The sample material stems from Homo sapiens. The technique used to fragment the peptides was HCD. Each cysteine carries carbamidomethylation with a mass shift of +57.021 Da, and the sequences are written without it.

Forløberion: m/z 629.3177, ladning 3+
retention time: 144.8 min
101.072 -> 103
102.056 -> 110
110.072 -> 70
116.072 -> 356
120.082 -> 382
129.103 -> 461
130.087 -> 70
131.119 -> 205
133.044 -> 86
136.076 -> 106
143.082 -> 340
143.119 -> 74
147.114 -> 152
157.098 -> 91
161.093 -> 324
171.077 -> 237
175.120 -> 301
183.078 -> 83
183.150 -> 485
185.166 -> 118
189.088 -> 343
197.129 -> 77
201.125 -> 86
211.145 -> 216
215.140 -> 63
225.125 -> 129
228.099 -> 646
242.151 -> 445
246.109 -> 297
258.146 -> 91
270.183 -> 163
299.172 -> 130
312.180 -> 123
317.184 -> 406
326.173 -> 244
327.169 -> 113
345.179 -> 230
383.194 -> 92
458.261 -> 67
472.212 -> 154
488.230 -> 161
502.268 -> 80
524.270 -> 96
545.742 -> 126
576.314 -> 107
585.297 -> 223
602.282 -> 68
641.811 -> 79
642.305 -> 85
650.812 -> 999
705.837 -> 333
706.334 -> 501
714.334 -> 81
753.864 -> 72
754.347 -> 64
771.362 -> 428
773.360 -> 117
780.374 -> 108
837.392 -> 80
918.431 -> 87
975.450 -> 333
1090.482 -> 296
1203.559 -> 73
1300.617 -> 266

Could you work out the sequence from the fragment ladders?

The precursor sits at m/z 629.3177 with charge 3+, so the neutral mass is 1884.931 Da.

y series read C-terminus first; origin at water plus a proton (19.018):
y1 175.120: +156.102 = R
y2 312.180: +137.060 = H
y3 472.212: +160.032 = C(+57.02)
y4 585.297: +113.085 = L/I
y5 714.334: +129.037 = E
y6 771.362: +57.028 = G
y7 918.431: +147.069 = F
y8 975.450: +57.019 = G
y9 1090.482: +115.032 = D
y10 1203.559: +113.077 = L/I
y11 1300.617: +97.058 = P
Final y -> MH+: 585.32 = residues left unassigned

b series | from N-terminus | start H+ (1.007):
b2 189.088: +188.081 = possibly G + M, or S + T (order not shown)
b3 246.109: +57.021 = G
b4 345.179: +99.070 = V
b5 458.261: +113.082 = L/I

b 458.261 plus y 1300.617 differs from the neutral mass plus two protons by 128.07 = Q

From these steps alone: <188.081>GVLQPLDGFGELCHR. Any L could be I.

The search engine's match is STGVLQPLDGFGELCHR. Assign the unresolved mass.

- ST: calculated 188.080, observed 188.081
Its calculated mass is 1884.915 Da, and the precursor gives 1884.931.

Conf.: very strong, 99%
Annotated peaks:
y_11(2+)	650.812
b_3-H2O	228.099
y_12-NH3(2+)	706.334
internal PL-CO	183.150
internal GV-CO	129.103
internal LQ	242.151
y_6	771.362
a_4	317.184
imm F	120.082
b_2	189.088
y_8	975.450
y_12-H2O(2+)	705.837
a_2	161.093
y_1	175.120
b_3	246.109
y_9	1090.482
y_11	1300.617
internal PLD	326.173
b_2-H2O	171.077
b_4	345.179
y_4	585.297
internal PL	211.145
internal GVL	270.183
y_8(2+)	488.230
y_3	472.212
y_9(2+)	545.742
y_2	312.180
b_4-H2O	327.169
imm E	102.056
imm Q	101.072
internal PLDG	383.194
internal GV	157.098
internal TGV	258.146
y_7	918.431
imm C(cam)	133.044
y_11-NH3(2+)	642.305
y_5	714.334
y_11-H2O(2+)	641.811
y_10	1203.559
imm H	110.072
y_10(2+)	602.282
b_5	458.261